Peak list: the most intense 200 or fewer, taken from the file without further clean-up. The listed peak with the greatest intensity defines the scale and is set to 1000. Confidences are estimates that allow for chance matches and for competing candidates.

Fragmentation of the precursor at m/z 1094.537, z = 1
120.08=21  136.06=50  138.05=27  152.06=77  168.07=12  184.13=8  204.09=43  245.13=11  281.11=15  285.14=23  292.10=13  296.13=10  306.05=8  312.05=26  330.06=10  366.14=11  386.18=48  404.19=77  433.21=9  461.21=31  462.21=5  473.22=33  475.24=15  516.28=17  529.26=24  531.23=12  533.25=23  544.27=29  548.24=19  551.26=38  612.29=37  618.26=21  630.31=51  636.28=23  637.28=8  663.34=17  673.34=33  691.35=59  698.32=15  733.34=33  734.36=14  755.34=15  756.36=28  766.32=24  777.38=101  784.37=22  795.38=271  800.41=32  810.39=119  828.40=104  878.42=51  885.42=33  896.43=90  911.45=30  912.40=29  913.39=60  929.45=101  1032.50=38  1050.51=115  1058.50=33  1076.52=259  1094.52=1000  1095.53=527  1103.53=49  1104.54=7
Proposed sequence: TPTPFFHTF (confidence 99%)
From protein: Actin nucleation-promoting factor WAS (WAS, P42768) | Species: Homo sapiens | Precursor neutral mass: 1093.530 Da
Annotated peaks:
ion	m/z
immonium F	120.08
internal PF	245.13
internal FH	285.14
y3-18	386.18
y3	404.19
a5	516.28
internal PFFH	529.26
y4-18	533.25
b5	544.27
y4	551.26
internal PFFHT	630.31
a6	663.34
b6-18	673.34
b6	691.35
y5	698.32
y6-18	777.38
y6	795.38
a7	800.41
b7-18	810.39
b7	828.40
y7-18	878.42
y7	896.43
b8-18	911.45
b8	929.45
p-18	1076.52

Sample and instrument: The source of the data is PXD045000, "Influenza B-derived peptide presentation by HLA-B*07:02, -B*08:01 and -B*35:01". The sample material stems from Homo sapiens. Experimental condition: strain: C1R.B*35:01; material: B-lymphoblastoid cells; genotype: transfected with HLA-B*35:01; treatment: uninfected; extract: HLA class I peptides immunopurified with W6/32 antibody; fraction: pool 1. Enzyme: none (no digestion step). MS used: Q Exactive.